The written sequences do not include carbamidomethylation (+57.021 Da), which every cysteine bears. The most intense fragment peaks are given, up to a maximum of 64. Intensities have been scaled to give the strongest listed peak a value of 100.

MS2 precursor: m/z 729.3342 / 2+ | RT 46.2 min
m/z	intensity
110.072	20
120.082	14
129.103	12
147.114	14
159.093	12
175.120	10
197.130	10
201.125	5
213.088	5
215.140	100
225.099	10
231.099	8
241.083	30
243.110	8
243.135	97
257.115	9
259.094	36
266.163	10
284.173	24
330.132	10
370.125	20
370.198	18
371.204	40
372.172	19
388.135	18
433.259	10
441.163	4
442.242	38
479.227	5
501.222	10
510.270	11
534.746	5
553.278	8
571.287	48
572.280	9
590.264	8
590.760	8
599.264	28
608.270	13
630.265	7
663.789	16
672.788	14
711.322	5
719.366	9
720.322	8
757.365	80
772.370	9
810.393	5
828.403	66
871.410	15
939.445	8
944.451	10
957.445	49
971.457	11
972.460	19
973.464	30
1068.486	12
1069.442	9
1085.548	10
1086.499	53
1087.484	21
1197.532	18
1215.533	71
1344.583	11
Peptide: LEEEEAWEASHK (confidence 0.99)
PTMs: none
Mass error: +4.7 ppm
Intensity explained: 78%
Cleavages seen: 11 of 11
Protein match: E3 ubiquitin-protein ligase RAD18 (RAD18, Q9NS91)
Neutral mass: 1456.654 Da
Stretches of unproven order: none
Matched peaks:
imm. H	110.072
y1-18	129.103
y1	147.114
imm. W	159.093
a2	215.140
internal SH	225.099
internal EE-28	231.099
internal EE-18	241.083
b2	243.135
internal EE	259.094
y2-18	266.163
y2	284.173
internal EEA	330.132
internal EEE-18	370.125
y3	371.204
internal EEE	388.135
y4	442.242
y8^2	479.227
b4	501.222
y9-18^2	534.746
y5-18	553.278
y5	571.287
y10-18^2	599.264
y10^2	608.270
b5	630.265
y11-18^2	663.789
y11^2	672.788
precursor-18^2	720.322
y6	757.365
y7-18	810.393
y7	828.403
y8-18	939.445
y8	957.445
y9-18	1068.486
b9-18	1069.442
y9	1086.499
y10-18	1197.532
y10	1215.533
y11	1344.583

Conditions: Source species: Homo sapiens. The method of fragmentation was HCD.